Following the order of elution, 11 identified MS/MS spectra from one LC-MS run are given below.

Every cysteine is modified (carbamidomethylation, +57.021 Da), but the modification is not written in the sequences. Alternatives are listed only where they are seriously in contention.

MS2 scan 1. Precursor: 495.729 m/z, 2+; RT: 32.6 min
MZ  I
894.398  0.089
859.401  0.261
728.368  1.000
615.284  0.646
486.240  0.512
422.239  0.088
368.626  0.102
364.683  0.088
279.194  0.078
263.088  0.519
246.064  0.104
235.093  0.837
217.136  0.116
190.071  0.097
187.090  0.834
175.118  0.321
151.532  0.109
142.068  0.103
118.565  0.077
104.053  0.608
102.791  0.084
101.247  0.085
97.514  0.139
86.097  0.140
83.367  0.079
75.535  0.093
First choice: MMLESSHR (prob. 99%)
Calculated mass: 989.4423 Da | Bond coverage: 5 of 7 | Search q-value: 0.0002
Peak assignments:
* 175.118 = y1+ +R
* 486.240 = y4+ +SSH
* 615.284 = y5+ +E
* 728.368 = y6+ +L
* 364.683 = y6++
* 859.401 = y7+ +M
* 263.088 = b2+ +MM
* 235.093 = a2+
* 86.097 = Imm-L/I
* 104.053 = Imm-M

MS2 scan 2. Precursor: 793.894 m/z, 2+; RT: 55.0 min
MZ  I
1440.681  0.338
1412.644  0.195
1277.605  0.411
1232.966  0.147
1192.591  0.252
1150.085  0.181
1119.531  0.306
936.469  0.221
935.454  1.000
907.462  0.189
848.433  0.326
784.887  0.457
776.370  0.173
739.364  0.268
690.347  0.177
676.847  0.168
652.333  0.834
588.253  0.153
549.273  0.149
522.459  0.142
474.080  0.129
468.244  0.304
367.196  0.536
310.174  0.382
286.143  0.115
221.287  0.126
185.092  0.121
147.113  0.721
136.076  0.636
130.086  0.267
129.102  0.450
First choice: YAGREISASPSTGYK (prob. 99%)
Calculated mass: 1585.7736 Da | Bond coverage: 8 of 14 | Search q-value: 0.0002
Peak assignments:
* 147.113 = y1+ +K
* 310.174 = y2+ +Y
* 367.196 = y3+ +G
* 468.244 = y4+ +T
* 652.333 = y6+ +PS
* 739.364 = y7+ +S
* 676.847 = y13++
* 690.347 = b6+
* 848.433 = b8+ +SA
* 935.454 = b9+ +S
* 1119.531 = b11+ +PS
* 1277.605 = b13+ +TG
* 1440.681 = b14+ +Y
* 129.102 = y1-H2O+
* 130.086 = y1-NH3+
* 907.462 = a9+
* 784.887 = parent-H2O++
* 185.092 = SP internal
* 136.076 = Imm-Y

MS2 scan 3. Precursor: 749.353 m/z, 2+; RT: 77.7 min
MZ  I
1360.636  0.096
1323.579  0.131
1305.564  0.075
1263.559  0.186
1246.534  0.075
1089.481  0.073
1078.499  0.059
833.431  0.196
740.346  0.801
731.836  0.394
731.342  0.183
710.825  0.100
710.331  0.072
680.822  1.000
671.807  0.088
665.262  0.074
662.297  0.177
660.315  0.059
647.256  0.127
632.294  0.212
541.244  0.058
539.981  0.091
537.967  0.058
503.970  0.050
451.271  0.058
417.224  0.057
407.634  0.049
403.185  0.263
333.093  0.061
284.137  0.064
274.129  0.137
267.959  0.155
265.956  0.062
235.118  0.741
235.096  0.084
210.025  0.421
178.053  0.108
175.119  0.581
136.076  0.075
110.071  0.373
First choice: HPWEDAASSWRR (prob. 90%)
Calculated mass: 1496.6909 Da | Bond coverage: 4 of 11 | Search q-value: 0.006
Peak assignments:
* 175.119 = y1+ +R
* 833.431 = y7+
* 417.224 = y7++
* 632.294 = y10++ +WED
* 1360.636 = y11+ +P
* 680.822 = y11++
* 235.118 = b2+ +HP
* 665.262 = b5+ +WED
* 1323.579 = b11+
* 662.297 = b11++
* 671.807 = y11-H2O++
* 403.185 = b3-H2O+
* 647.256 = b5-H2O+
* 1305.564 = b11-H2O+
* 740.346 = parent-H2O++
* 284.137 = PW internal
* 110.071 = Imm-H

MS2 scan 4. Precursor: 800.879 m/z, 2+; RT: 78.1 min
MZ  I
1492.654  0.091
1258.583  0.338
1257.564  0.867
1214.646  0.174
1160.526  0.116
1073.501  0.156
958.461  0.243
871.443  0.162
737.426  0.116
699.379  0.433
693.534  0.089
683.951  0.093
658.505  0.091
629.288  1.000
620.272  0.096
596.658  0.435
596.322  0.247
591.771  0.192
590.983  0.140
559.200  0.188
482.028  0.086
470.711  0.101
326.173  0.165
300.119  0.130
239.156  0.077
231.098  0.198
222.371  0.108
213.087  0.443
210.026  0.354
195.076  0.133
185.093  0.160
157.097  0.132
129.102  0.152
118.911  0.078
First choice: ETLPSDSGDGPARLEG (prob. 90%)
Calculated mass: 1599.7376 Da | Bond coverage: 7 of 15 | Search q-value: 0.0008
Peak assignments:
* 699.379 = y7+
* 871.443 = y9+ +GD
* 958.461 = y10+ +S
* 1073.501 = y11+ +D
* 1160.526 = y12+ +S
* 1257.564 = y13+ +P
* 629.288 = y13++
* 231.098 = b2+ +ET
* 620.272 = y13-H2O++
* 213.087 = b2-H2O+
* 326.173 = b3-H2O+
* 157.097 = PS-CO internal
* 185.093 = PS internal
* 300.119 = PSD internal
* 559.200 = PSDSGD internal

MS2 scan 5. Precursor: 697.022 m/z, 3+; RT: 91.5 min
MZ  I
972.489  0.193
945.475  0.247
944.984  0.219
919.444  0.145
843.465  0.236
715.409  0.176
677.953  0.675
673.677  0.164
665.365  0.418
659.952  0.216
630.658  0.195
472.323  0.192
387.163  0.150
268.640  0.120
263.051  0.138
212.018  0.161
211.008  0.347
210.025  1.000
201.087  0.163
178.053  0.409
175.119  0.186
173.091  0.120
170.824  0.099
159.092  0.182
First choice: AEWMKRDTVEQNEALLR (prob. 90%)
Calculated mass: 2088.0422 Da | Bond coverage: 6 of 16 | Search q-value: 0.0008
Peak assignments:
* 175.119 = y1+ +R
* 472.323 = y4+ +ALL
* 715.409 = y6+ +NE
* 843.465 = y7+ +Q
* 944.984 = y15++
* 201.087 = b2+ +AE
* 387.163 = b3+ +W
* 173.091 = a2+
* 159.092 = Imm-W

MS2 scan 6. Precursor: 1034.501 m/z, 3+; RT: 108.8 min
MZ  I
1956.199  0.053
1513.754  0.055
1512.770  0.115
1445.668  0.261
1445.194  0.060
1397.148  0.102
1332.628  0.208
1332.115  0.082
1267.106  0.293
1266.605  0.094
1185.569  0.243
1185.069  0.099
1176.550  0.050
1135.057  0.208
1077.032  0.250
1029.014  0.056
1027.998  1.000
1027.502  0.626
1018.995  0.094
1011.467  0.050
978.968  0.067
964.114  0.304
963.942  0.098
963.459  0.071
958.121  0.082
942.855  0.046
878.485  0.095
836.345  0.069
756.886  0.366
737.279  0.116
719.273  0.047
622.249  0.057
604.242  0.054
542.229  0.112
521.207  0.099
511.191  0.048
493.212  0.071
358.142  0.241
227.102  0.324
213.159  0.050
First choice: VIPEMYTDVPPMTDPERHDFSNIRNK (prob. 90%)
Calculated mass: 3100.4746 Da | Bond coverage: 9 of 25 | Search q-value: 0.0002
Peak assignments:
* 878.485 = y7+
* 1512.770 = y12+
* 756.886 = y12++
* 978.968 = y16++
* 1027.502 = y17++ +P
* 1077.032 = y18++ +V
* 1185.069 = y20++ +TD
* 1266.605 = y21++ +Y
* 1332.115 = y22++ +M
* 213.159 = b2+ +VI
* 1018.995 = y17-NH3++
* 1176.550 = y20-NH3++
* 358.142 = PEM internal
* 521.207 = PEMY internal
* 542.229 = PPMTD internal
* 737.279 = PEMYTD internal
* 1027.998 = y17++ M+1
* 1185.569 = y20++ M+1
* 1332.628 = y22++ M+1

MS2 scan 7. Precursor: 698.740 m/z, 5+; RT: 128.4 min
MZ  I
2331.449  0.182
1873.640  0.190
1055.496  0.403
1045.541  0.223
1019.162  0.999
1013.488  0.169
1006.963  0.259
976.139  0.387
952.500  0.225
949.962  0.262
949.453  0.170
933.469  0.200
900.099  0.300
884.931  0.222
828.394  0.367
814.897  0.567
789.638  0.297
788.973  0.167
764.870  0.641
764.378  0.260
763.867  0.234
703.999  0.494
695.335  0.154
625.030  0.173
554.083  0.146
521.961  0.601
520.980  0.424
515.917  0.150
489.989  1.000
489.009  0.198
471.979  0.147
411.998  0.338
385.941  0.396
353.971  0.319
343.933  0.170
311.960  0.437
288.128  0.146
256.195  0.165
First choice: YATVEEVPRPTHPDEIEGPWEAYITYDRR (prob. 90%)
Calculated mass: 3488.6637 Da | Bond coverage: 10 of 28 | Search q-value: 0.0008
Peak assignments:
* 763.867 = y12++
* 828.394 = y13++ +E
* 884.931 = y14++ +I
* 949.453 = y15++ +E
* 1006.963 = y16++ +D
* 1055.496 = y17++ +P
* 703.999 = y17+++
* 900.099 = y22+++
* 976.139 = y24+++ +EV
* 1019.162 = y25+++ +E
* 1045.541 = b9+
* 695.335 = parent-NH3^5
* 949.962 = y15++ M+1

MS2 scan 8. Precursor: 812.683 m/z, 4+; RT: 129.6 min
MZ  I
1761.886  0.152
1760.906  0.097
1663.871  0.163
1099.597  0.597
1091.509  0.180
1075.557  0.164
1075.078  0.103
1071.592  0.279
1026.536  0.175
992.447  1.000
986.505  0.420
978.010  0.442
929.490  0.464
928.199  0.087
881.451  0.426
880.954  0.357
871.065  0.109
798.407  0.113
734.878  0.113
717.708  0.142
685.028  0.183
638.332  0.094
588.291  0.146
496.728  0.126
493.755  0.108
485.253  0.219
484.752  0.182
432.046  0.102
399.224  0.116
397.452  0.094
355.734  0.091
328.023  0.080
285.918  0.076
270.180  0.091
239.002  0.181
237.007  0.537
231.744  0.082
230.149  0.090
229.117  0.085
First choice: AVVELCASRIPPPPPPVFTKVPEEAYMPR (prob. 90%)
Calculated mass: 3246.6933 Da | Bond coverage: 11 of 28 | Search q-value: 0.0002
Peak assignments:
* 992.447 = y8+
* 496.728 = y8++
* 1091.509 = y9+ +V
* 1663.871 = y14+
* 1760.906 = y15+ +P
* 880.954 = y15++
* 929.490 = y16++ +P
* 978.010 = y17++ +P
* 1026.536 = y18++ +P
* 1075.078 = y19++ +P
* 270.180 = b3+ +AVV
* 399.224 = b4+ +E
* 986.505 = b9+
* 493.755 = b9++
* 1099.597 = b10+ +I
* 484.752 = b9-H2O++
* 485.253 = b9-NH3++
* 1071.592 = a10+
* 229.117 = VE internal
* 230.149 = TK internal
* 881.451 = y15++ M+1

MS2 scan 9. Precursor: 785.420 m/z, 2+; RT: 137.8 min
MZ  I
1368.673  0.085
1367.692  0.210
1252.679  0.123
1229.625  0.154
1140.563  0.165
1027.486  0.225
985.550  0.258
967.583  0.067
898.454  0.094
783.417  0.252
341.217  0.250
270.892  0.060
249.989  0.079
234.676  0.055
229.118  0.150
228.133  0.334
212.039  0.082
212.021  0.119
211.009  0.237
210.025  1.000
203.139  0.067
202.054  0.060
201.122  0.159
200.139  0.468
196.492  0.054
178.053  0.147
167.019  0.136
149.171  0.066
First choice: NLIEDPARMVLDLA (prob. 90%)
Calculated mass: 1568.8232 Da | Bond coverage: 5 of 13 | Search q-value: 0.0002
Peak assignments:
* 203.139 = y2+ +LA
* 985.550 = y9+
* 1229.625 = y11+ +ED
* 228.133 = b2+ +NL
* 341.217 = b3+ +I
* 1252.679 = b11+
* 1367.692 = b12+ +D
* 200.139 = a2+

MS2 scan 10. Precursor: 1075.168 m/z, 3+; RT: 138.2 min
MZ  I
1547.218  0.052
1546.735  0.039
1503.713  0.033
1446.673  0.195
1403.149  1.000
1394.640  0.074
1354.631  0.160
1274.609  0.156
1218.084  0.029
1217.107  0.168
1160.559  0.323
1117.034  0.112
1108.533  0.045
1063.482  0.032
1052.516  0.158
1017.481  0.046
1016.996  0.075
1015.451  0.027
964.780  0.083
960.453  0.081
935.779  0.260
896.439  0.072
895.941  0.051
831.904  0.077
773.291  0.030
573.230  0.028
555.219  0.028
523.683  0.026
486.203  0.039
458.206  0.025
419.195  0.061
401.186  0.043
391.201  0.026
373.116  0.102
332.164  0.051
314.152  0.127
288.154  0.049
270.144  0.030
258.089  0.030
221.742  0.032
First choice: MSLSPCDLSEALEQAQEREMNLVQMGTR (prob. 90%)
Calculated mass: 3222.4778 Da | Bond coverage: 13 of 27 | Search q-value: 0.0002
Peak assignments:
* 831.904 = y14++
* 895.941 = y15++ +Q
* 960.453 = y16++ +E
* 1016.996 = y17++ +L
* 1052.516 = y18++ +A
* 1117.034 = y19++ +E
* 1160.559 = y20++ +S
* 1217.107 = y21++ +L
* 1274.609 = y22++ +D
* 1354.631 = y23++ +C
* 1403.149 = y24++ +P
* 1446.673 = y25++ +S
* 964.780 = y25+++
* 1546.735 = y27++ +SL
* 332.164 = b3+ +MSL
* 419.195 = b4+ +S
* 1108.533 = y19-NH3++
* 1394.640 = y24-NH3++
* 314.152 = b3-H2O+
* 401.186 = b4-H2O+
* 773.291 = b7-H2O+
* 391.201 = a4+
* 258.089 = PC internal
* 270.144 = SLS-H2O internal
* 288.154 = SLS internal
* 373.116 = PCD internal
* 458.206 = LSPC internal
* 486.203 = PCDL internal
* 573.230 = PCDLS internal
* 896.439 = y15++ M+1

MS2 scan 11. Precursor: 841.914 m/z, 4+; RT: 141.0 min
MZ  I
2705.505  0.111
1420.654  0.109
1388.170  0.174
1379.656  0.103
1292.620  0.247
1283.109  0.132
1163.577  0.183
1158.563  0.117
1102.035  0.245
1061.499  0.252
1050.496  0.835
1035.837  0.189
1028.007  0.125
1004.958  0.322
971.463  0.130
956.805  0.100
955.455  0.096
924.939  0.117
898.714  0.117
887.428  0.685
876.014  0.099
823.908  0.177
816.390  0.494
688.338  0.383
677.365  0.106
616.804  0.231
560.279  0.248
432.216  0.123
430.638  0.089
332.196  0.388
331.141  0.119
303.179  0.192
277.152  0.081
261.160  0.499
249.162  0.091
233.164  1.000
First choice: FLAMQPIHTEVSAKEDFQEIYAQQQEQR (prob. 90%)
Calculated mass: 3363.6194 Da | Bond coverage: 12 of 27 | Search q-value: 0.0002
Peak assignments:
* 303.179 = y2+ +QR
* 432.216 = y3+ +E
* 560.279 = y4+ +Q
* 816.390 = y6+ +QQ
* 887.428 = y7+ +A
* 1050.496 = y8+ +Y
* 1163.577 = y9+ +I
* 1292.620 = y10+ +E
* 1420.654 = y11+ +Q
* 261.160 = b2+ +FL
* 332.196 = b3+ +A
* 688.338 = b6+ +MQP
* 1028.007 = b18-H2O++
* 233.164 = a2+
* 277.152 = IY internal
* 331.141 = AMQ internal
* 677.365 = PIHTEV internal

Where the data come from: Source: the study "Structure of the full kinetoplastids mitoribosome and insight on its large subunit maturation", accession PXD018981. Species in the dataset: Leishmania tarentolae and Trypanosoma cruzi cruzi. Proteins precipitated in cold ammonium acetate/methanol, digested with trypsin, analysed by nanoLC-MS/MS on a Q Exactive Plus with EASY-nanoLC 1000, label-free. Protease for the digest: trypsin.